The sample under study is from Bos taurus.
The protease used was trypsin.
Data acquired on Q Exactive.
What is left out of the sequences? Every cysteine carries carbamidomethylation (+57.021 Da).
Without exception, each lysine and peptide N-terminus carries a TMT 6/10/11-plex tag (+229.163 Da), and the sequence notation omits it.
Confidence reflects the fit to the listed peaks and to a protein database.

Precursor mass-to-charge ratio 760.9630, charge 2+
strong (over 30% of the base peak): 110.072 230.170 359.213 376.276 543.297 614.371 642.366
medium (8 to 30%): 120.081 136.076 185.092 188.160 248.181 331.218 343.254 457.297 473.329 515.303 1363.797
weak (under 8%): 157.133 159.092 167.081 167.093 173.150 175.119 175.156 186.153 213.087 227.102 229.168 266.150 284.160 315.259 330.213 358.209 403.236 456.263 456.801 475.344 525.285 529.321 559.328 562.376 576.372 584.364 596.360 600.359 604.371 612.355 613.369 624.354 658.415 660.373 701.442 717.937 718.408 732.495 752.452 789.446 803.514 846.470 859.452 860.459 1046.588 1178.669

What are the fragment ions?
- 376.276: y(1)+ +K
- 475.344: y(2)+ +V
- 562.376: y(3)+ +S
- 803.514: y(6)+ +AGL
- 1178.669: y(9)+ +NFN
- 343.254: b(1)+ +L
- 457.297: b(2)+ +N
- 604.371: b(3)+ +F
- 718.408: b(4)+ +N
- 789.446: b(5)+ +A
- 846.470: b(6)+ +G
- 1046.588: b(8)+ +LS
- 315.259: a(1)+
- 576.372: a(3)+
- 752.452: precursor-NH3++
- 120.081: imm F
- 230.170: tag ion

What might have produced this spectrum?
LNFNAGLSVK
Confidence: secure